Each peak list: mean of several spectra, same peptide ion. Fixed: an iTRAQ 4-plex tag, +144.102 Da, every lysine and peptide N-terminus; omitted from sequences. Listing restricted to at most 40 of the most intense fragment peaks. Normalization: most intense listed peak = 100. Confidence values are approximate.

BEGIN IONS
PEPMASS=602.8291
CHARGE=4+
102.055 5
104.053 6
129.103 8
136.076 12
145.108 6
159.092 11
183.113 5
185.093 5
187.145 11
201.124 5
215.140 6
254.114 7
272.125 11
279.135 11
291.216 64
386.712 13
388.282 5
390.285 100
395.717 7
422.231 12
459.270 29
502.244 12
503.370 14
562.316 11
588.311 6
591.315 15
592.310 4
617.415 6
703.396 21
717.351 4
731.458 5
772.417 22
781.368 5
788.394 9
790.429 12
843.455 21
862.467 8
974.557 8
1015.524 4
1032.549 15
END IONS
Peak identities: y1 +K (291.216) | y2 +V (390.285) | y3 +I (503.370) | y4 +N (617.415) | y5 +N (731.458) | y8 +GDE (1032.549) | b3 +LSN (459.270) | b5 +MI (703.396) | b6 +S (790.429) | b8 +AL (974.557) | y8-NH3 (1015.524) | b6-H2O (772.417) | b7-H2O (843.455) | IS-H2O internal (183.113) | TI-CO internal (187.145) | IS internal (201.124) | TI internal (215.140) | imm. E (102.055) | imm. M (104.053) | cleaved tag (145.108)
Best match: LSNMISALSTTIGDENNIVK (confidence 0.99)
Modifications: only the fixed ones
Calculated mass: 2407.2872 Da
Matched intensity: 67%
Order not fixed by the main ion series: L1-N3, M4-I5, A7-L8, S9-I12, G13-E15

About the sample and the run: The sample under study is from Plasmodium falciparum. Fragmentation was done with HCD.